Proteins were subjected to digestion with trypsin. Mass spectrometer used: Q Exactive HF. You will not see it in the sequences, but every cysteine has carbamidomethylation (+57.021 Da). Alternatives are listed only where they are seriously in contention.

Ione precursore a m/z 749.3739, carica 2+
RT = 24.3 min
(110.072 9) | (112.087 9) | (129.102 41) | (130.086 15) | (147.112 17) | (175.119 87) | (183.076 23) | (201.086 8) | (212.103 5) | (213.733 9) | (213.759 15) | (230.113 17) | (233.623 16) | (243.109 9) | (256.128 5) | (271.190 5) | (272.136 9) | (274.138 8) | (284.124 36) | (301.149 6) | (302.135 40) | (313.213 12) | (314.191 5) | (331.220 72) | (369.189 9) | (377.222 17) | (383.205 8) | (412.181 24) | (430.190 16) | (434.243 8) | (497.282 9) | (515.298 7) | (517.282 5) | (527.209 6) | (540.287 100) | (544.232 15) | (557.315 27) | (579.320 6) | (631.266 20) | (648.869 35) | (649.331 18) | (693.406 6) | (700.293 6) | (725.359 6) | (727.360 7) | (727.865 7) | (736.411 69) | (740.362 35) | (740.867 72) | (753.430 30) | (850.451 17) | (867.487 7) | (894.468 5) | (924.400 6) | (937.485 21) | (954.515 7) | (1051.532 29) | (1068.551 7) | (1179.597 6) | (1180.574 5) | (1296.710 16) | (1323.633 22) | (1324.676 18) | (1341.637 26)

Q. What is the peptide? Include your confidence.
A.
* (+42.01)-SATQNSNPVPERR (firm)

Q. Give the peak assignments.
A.
mz,ion
112.09,imm. R-NH3
175.12,y1
183.08,b2-H2O
201.09,b2
212.10,int NP
230.11,int TQ
243.11,int QN
274.14,a3
284.12,b3-H2O
301.15,int ATQ
302.14,b3
314.19,y2-NH3
331.22,y2
377.22,y6 2+
383.21,int PER
412.18,b4-H2O
430.19,b4
434.24,y7 2+
527.21,b5-NH3
540.29,y4-NH3
544.23,b5
557.32,y4
579.32,int PVPER
631.27,b6
649.33,y11 2+
736.41,y6-NH3
740.36,precursor-H2O 2+
740.87,precursor-NH3 2+
753.43,y6
850.45,y7-NH3
867.49,y7
924.40,b9-NH3
937.49,y8-NH3
954.52,y8
1051.53,y9-NH3
1068.55,y9
1179.60,y10-NH3
1323.63,b12

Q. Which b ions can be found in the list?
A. b2, b3, b4, b5, b6 and b12.

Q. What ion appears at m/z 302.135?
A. m/z 302.135 is b3: the first 3 residues (SAT), charge 1+.

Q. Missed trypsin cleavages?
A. 1, on the C-terminal side of R12.